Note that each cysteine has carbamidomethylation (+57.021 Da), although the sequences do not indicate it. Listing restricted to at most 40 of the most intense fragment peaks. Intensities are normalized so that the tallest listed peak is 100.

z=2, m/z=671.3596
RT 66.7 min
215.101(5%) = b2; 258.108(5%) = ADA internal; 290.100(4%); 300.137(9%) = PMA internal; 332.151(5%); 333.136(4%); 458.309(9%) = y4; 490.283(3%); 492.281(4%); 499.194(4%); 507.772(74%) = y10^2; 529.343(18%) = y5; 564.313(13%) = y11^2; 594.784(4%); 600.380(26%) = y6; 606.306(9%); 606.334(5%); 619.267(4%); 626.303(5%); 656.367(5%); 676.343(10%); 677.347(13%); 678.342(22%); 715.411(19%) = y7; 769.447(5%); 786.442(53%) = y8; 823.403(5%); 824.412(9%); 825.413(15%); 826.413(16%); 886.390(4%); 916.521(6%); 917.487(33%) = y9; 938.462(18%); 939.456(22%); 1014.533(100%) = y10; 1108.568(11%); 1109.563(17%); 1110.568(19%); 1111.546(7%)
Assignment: DVIPMADAAGIIR (confidence 99%)
Mods: none | Chemical formula: C58H100N16O18S | Theoretical neutral mass: 1340.7122 Da | Precursor error: -5.6 ppm | Matched intensity: 59% | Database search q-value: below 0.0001 | From protein: Integrin alpha-X (ITGAX, P20702) | Species: Homo sapiens | Stretches of unproven order: D1-V2, G10-R13

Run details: The sample comes from Homo sapiens. Tissue ground under liquid nitrogen, lysed, TCA precipitated, trypsin digested; phosphopeptides enriched by IMAC; nanoElute reversed-phase gradient, timsTOF Pro in PASEF mode. Experimental condition: material: esophagogastric junction tissue. For digestion, trypsin was used.